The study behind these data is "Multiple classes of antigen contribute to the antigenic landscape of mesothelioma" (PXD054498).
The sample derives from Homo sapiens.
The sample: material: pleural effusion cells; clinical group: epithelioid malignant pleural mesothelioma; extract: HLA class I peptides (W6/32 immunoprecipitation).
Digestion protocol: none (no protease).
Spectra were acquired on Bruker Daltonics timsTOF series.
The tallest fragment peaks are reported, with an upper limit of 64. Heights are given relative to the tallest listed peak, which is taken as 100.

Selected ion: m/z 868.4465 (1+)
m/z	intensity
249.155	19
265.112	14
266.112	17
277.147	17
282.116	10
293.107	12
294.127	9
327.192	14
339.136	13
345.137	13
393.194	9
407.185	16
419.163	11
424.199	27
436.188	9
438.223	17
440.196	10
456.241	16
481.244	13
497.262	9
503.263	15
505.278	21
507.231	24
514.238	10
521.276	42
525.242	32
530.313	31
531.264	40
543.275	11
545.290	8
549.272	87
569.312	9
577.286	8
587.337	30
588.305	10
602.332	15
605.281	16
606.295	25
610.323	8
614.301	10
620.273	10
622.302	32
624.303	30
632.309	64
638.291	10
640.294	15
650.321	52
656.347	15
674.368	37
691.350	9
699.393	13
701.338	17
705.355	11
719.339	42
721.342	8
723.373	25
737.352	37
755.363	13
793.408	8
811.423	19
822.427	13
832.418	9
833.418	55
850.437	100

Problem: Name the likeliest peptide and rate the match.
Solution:
1) GHSGPITSI (0.99)

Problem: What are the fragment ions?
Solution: 282.116 (b3), 339.136 (b4), 436.188 (b5), 521.276 (a6), 530.313 (y5), 531.264 (b6-H2O), 549.272 (b6), 587.337 (y6), 632.309 (b7-H2O), 650.321 (b7), 656.347 (y7-H2O), 674.368 (y7), 719.339 (b8-H2O), 737.352 (b8), 793.408 (y8-H2O), 811.423 (y8), 850.437 (prec-H2O)